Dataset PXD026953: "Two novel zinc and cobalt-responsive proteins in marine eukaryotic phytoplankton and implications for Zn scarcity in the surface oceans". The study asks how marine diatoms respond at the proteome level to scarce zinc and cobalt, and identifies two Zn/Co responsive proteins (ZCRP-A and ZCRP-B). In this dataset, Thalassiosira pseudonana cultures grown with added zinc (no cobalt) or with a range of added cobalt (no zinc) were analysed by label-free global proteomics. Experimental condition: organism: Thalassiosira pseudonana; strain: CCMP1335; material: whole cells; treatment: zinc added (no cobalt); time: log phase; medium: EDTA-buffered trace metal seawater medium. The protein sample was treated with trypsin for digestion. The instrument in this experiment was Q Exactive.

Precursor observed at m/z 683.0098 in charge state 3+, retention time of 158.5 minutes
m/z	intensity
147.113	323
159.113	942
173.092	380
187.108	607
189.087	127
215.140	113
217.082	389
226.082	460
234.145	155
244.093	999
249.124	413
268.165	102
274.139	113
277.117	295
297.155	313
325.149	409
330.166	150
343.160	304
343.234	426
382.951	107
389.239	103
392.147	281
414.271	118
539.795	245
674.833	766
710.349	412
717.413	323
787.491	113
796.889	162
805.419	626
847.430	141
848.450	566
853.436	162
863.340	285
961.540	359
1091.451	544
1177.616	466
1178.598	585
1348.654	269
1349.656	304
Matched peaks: 147.113 y1 +K, 234.145 y2 +S, 847.430 y7, 1348.654 y11, 674.833 y11 2+, 710.349 y12 2+ +A, 244.093 b2 +EN, 343.160 b3 +V, 226.082 b2-H2O, 325.149 b3-H2O, 1349.656 y11 iso1
Plausible peptides:
* ENVLTAAPFQEHTDFLSK (confidence 90%)
PTMs: none
Calculated mass: 2046.0058 Da
Precursor error: +0.9 ppm
Cleavages seen: 7 of 17
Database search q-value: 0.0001
Protein match: Small ribosomal subunit protein uS5 (RS2, B8C8V8)
Location: 241-258
Observed mass: 2046.008 Da